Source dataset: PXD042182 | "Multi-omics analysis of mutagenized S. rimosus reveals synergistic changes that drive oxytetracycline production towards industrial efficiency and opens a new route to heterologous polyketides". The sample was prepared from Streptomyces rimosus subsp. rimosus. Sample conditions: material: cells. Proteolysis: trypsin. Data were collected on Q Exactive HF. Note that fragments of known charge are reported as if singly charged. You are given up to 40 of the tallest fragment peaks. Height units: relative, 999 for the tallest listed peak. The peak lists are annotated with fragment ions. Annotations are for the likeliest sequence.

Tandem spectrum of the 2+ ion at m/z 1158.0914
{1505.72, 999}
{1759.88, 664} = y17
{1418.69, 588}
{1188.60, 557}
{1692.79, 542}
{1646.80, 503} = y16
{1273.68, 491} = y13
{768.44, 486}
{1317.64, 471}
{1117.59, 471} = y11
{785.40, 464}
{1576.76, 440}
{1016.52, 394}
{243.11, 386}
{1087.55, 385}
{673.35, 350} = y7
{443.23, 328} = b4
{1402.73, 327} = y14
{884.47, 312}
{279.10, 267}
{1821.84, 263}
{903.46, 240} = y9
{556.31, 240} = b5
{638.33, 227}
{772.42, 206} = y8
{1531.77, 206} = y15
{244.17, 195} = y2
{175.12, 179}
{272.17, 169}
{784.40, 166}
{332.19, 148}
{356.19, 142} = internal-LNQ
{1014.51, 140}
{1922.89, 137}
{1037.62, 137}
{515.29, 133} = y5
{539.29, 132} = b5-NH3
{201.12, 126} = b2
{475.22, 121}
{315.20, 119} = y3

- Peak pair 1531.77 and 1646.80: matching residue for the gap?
  The gap equals 115.03 and corresponds to aspartate (D), which has a residue mass of 115.03.

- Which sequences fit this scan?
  {"SLNQILDEEGVTLMVSAAEAPK": 0.99}

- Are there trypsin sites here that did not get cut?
  Zero missed sites.

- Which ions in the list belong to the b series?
  b2, b4 and b5.